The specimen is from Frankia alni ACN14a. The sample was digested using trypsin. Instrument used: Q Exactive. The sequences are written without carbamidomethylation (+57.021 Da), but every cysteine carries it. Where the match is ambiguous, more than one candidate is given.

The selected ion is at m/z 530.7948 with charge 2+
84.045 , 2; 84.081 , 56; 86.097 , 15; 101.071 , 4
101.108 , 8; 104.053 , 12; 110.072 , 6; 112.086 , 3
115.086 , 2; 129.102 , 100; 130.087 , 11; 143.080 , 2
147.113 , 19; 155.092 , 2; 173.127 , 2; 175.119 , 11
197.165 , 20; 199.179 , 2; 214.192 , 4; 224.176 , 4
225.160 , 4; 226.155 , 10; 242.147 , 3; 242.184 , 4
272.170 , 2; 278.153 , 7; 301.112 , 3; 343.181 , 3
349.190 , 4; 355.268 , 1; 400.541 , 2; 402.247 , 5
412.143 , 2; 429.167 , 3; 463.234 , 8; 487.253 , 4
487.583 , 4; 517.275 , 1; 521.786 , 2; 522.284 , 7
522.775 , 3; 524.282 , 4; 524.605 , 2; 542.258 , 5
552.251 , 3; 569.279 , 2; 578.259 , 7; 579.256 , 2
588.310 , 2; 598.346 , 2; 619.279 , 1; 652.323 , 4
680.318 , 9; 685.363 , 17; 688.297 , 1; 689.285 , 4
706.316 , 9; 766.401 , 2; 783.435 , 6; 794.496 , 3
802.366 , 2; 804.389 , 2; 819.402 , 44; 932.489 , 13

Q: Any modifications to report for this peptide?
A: Negative.

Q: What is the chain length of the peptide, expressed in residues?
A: Residues: 9.

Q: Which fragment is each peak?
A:
y1 +K 147.113
y2 +M 278.153
y3 +A 349.190
y4 +N 463.234
y5 +D 578.259
y6 +Q 706.316
y7 +L 819.402
y8 +I 932.489
b2 +KI 242.184
b3 +L 355.268
b7 783.435
y1-H2O 129.102
y1-NH3 130.087
y6-NH3 689.285
b2-H2O 224.176
b2-NH3 225.160
b7-NH3 766.401
a1 101.108
a2 214.192
precursor-H2O^2+ 521.786
precursor-NH3^2+ 522.284
int DNA 301.112
imm Q-NH3 84.045
imm K-NH3 84.081
imm L/I 86.097
imm Q 101.071
imm M 104.053

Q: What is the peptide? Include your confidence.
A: KILQDNAMK
Confidence: 0.99

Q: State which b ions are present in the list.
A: b2, b3 and b7.

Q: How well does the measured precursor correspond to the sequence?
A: The deviation from the calculated m/z of 530.7946 is +0.4 ppm.

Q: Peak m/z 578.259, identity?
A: The ion observed at m/z 578.259 is y5. It represents the last 5 residues (DNAMK), charge 1+.